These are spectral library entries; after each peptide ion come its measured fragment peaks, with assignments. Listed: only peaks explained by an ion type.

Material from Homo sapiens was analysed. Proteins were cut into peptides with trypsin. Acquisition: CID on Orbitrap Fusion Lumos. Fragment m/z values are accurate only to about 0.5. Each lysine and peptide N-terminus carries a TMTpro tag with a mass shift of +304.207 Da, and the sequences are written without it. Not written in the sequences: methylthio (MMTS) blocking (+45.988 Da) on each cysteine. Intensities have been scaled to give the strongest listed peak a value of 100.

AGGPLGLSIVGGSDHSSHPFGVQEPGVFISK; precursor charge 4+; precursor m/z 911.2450
[451.3, 15] [y1],
[526.5, 14] [y7++],
[538.4, 36] [y2],
[539.4, 4] [y2 iso1],
[651.4, 16] [y3],
[652.3, 6] [y3 iso1],
[700.4, 5] [b5],
[798.4, 37] [y4],
[799.5, 17] [y4 iso1],
[855.5, 12] [b16++],
[864.9, 100] [b24+++],
[897.6, 9] [y5],
[954.6, 4] [y6],
[967.7, 20] [b18++],
[998.2, 36] [b28+++],
[1034.7, 11] [y7-NH3],
[1051.6, 33] [y7],
[1079.2, 3] [y17++],
[1180.7, 5] [y8],
[1181.7, 4] [y8 iso1],
[1286.6, 5] [y22++],
[1296.5, 30] [b24++]
Confidence: confident

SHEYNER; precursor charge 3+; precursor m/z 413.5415
[175.1, 11] [y1],
[265.3, 57] [b2++],
[329.8, 77] [b3++],
[355.6, 6] [y5++],
[392.4, 39] [b1],
[393.3, 12] [b1 iso1],
[407.6, 100] [precursor-H2O+++],
[418.2, 10] [y3],
[424.4, 7] [y6++],
[468.1, 8] [b5++],
[529.3, 19] [b2],
[532.7, 19] [b6++],
[581.2, 55] [y4],
[582.2, 13] [y4 iso1],
[710.3, 37] [y5],
[711.3, 8] [y5 iso1]
Confidence: fairly confident

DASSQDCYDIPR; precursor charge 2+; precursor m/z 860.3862
[272.1, 6] [y2],
[385.3, 38] [y3],
[386.2, 4] [y3 iso1],
[420.3, 15] [b1],
[463.2, 6] [a2],
[491.3, 7] [b2],
[578.3, 5] [b3],
[663.3, 15] [y5],
[793.3, 8] [b5],
[812.3, 34] [y6],
[813.2, 9] [y6 iso1],
[851.5, 29] [precursor-H2O++],
[908.4, 34] [b6],
[927.5, 6] [y7],
[1055.4, 7] [y8],
[1057.5, 16] [b7],
[1142.5, 5] [y9],
[1220.3, 4] [b8],
[1229.5, 19] [y10],
[1230.4, 4] [y10 iso1],
[1300.5, 31] [y11],
[1301.6, 5] [y11 iso1],
[1335.5, 100] [b9],
[1336.5, 8] [b9 iso1],
[1448.6, 17] [b10],
[1545.6, 7] [b11]
Confidence: confident

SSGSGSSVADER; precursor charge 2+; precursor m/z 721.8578
[286.3, 2] [y2-H2O],
[287.3, 2] [y2-NH3],
[304.2, 51] [y2],
[392.2, 3] [b1],
[536.3, 2] [b3],
[623.3, 4] [b4],
[680.5, 4] [b5],
[712.9, 33] [precursor-H2O++],
[767.4, 3] [b6],
[820.4, 3] [y8],
[836.5, 2] [b7-H2O],
[854.5, 3] [b7],
[935.6, 2] [b8-H2O],
[953.5, 6] [b8],
[964.5, 3] [y10],
[1024.6, 7] [b9],
[1051.5, 6] [y11],
[1121.6, 3] [b10-H2O],
[1139.6, 100] [b10],
[1140.5, 13] [b10 iso1],
[1268.6, 10] [b11]
Confidence: confident

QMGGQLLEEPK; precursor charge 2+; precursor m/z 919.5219
[433.2, 11] [b1],
[451.4, 10] [y1],
[547.4, 4] [b2-NH3],
[548.4, 69] [y2],
[549.4, 10] [y2 iso1],
[564.3, 11] [b2],
[565.5, 3] [b2 iso1],
[659.4, 17] [y3-H2O],
[677.4, 27] [y3],
[678.4, 5] [b4],
[788.3, 10] [b5-H2O],
[806.4, 50] [y4 or b5],
[891.5, 12] [a6],
[910.8, 34] [precursor-H2O++],
[1032.6, 48] [y6],
[1033.6, 14] [y6 iso1],
[1160.6, 4] [y7],
[1161.6, 53] [b8],
[1162.5, 16] [b8 iso1],
[1262.7, 5] [a9],
[1273.7, 5] [b9-NH3],
[1274.7, 13] [y9],
[1290.7, 100] [b9],
[1291.7, 21] [b9 iso1],
[1405.7, 7] [y10],
[1406.9, 3] [y10 iso1]
Confidence: confident